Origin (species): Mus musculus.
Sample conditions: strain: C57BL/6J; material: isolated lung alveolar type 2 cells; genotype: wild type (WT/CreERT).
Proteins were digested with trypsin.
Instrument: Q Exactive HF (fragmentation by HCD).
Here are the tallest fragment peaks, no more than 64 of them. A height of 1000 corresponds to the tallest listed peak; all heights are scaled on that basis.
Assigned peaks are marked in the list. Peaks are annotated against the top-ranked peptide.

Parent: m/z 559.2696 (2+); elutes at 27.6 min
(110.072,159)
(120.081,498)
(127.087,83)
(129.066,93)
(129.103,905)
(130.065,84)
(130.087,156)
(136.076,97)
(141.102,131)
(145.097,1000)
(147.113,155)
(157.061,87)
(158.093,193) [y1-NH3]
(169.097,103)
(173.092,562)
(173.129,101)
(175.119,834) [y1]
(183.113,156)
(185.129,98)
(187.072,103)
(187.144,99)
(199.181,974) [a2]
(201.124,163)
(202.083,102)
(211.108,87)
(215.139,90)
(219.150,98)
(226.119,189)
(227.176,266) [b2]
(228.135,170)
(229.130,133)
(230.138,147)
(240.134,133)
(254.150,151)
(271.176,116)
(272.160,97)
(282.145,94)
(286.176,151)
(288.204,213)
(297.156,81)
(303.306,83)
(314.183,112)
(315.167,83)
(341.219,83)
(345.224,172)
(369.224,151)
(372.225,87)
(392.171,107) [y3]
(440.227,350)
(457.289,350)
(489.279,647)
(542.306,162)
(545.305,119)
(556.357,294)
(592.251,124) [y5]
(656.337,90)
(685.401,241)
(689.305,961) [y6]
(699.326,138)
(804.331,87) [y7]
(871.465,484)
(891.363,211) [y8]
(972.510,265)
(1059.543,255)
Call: LLSDPAEGC(cam)R
Assignment confidence: 99%
Alternatives: -
PTMs: carbamidomethylation on C9 | Precursor error: +1.2 ppm | Matched intensity: 25% | Backbone bonds with an ion: 6 of 9 | Protein match: Dynein axonemal assembly factor 5 (Dnaaf5, B9EJR8) | Position in protein: 82-91 | Neutral mass: 1116.525 Da | Stretches of unproven order: A6-E7, G8-C9